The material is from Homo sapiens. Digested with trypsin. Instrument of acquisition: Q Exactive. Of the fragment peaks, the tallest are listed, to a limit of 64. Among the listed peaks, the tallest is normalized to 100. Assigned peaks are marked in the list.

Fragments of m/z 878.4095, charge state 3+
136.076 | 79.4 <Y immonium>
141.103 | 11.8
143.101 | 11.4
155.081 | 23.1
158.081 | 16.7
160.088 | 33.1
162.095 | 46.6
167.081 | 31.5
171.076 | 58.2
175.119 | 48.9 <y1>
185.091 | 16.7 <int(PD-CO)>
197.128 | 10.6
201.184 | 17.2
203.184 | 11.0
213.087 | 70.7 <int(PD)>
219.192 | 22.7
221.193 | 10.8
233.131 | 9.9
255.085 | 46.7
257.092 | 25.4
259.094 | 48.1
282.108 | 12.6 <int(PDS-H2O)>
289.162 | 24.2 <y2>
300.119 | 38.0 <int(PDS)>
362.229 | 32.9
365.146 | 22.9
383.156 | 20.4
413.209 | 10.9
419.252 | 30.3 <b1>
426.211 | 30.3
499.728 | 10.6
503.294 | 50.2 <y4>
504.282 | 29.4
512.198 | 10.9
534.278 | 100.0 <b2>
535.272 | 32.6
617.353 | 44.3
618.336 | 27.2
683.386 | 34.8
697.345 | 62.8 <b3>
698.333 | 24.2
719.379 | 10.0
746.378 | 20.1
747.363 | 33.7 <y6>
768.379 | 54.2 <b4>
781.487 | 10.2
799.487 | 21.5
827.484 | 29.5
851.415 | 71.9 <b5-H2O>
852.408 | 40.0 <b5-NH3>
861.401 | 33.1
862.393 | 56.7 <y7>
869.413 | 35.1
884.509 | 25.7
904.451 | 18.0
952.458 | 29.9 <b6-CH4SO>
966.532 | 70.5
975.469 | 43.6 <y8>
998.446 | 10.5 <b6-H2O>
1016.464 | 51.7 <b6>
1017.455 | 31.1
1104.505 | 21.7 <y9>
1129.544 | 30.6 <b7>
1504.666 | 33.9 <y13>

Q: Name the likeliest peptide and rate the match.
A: [iTRAQ8plex]-NDYATM[Oxidation]LPDSTEIDQ[Deamidated]DTINR, high, 85% or something unlisted, very low, 15%

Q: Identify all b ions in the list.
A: b1, b2, b3, b4, b6 and b7.

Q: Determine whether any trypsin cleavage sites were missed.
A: No.